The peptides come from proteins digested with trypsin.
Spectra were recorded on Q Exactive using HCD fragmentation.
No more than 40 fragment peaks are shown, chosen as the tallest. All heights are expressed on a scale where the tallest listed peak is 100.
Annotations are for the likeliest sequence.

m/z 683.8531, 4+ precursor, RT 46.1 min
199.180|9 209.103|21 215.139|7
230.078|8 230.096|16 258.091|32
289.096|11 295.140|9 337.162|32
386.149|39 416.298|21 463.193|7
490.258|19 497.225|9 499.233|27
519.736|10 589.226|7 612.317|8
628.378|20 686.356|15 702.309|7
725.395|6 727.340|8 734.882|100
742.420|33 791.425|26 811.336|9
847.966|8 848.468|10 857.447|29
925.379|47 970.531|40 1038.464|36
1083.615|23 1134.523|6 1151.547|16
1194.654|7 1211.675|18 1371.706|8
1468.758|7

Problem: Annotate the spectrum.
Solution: {"416.30": "y3+ +KLR", "628.38": "y5+ +PD", "742.42": "y6+ +N", "857.45": "y7+ +D", "970.53": "y8+ +I", "1083.62": "y9+ +I", "1211.68": "y10+ +Q", "1371.71": "y11+ +C(+57.02)", "686.36": "y11++", "1468.76": "y12+ +P", "734.88": "y12++", "490.26": "y12+++", "791.43": "y13++ +L", "847.97": "y14++ +L", "209.10": "b2+ +AH", "337.16": "b3+ +Q", "811.34": "b7+", "925.38": "b8+ +N", "463.19": "b8++", "1038.46": "b9+ +L", "519.74": "b9++", "1151.55": "b10+ +L", "725.40": "y6-NH3+", "1194.65": "y10-NH3+", "1134.52": "b10-NH3+", "230.08": "int DN", "230.10": "int PC(+57.02)-CO", "258.09": "int PC(+57.02)", "289.10": "int C(+57.02)Q", "386.15": "int PC(+57.02)Q", "499.23": "int LPC(+57.02)Q", "589.23": "int PFDDN", "612.32": "int PC(+57.02)QII", "702.31": "int PFDDNL", "727.34": "int PC(+57.02)QIID", "848.47": "y14++ isotope"}

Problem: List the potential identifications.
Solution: AHQPFDDNLLLPC(+57.02)QIIDNPDKLR
Certainty: high, 99%
Lower-ranked matches: nothing close

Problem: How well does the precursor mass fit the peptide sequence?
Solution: The theoretical m/z is 683.8511, which gives an error of +3.0 ppm.

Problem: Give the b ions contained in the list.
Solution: b2, b3, b7, b8, b9 and b10.

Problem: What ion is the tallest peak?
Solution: m/z 734.882 is due to y12++, that is, the last 12 residues (PCQIIDNPDKLR), charge 2+.